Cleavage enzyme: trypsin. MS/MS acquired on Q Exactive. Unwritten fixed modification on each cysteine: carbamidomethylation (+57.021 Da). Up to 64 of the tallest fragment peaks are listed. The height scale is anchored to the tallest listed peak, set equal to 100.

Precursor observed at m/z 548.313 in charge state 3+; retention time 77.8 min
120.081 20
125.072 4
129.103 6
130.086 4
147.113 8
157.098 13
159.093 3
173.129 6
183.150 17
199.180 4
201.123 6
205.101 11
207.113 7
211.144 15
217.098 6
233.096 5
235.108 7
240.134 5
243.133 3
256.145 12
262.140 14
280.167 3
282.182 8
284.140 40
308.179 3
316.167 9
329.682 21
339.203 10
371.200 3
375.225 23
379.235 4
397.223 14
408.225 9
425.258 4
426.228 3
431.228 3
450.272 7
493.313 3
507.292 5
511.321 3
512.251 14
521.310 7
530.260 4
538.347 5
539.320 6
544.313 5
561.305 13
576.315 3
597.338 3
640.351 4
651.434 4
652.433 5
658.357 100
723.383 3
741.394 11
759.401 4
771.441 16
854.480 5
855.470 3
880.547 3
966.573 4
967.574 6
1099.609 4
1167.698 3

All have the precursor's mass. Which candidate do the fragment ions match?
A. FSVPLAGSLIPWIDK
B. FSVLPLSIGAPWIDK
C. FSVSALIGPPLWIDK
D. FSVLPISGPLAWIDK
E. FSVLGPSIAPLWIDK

The answer is A.

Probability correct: 99%
Peak identities:
120.081 Imm-F
129.103 y1-H2O+
130.086 y1-NH3+
147.113 y1+
159.093 Imm-W
173.129 int SL-CO
183.150 int PL-CO
201.123 int SL
207.113 a2+
211.144 int PL
217.098 b2-H2O+
235.108 b2+
256.145 int PW-CO
262.140 y2+
282.182 int PLA
284.140 int PW
316.167 b3-H2O+
329.682 y5++
339.203 int PLAG
375.225 y3+
397.223 int IPW
431.228 b4+
512.251 int PWID
539.320 int PLAGSL
544.313 b5+
561.305 y4+
597.338 b6-H2O+
640.351 y5-H2O+
658.357 y5+
741.394 b8-H2O+
759.401 b8+
771.441 y6+
854.480 b9-H2O+
855.470 b9-H2O+ isotope
1099.609 y10+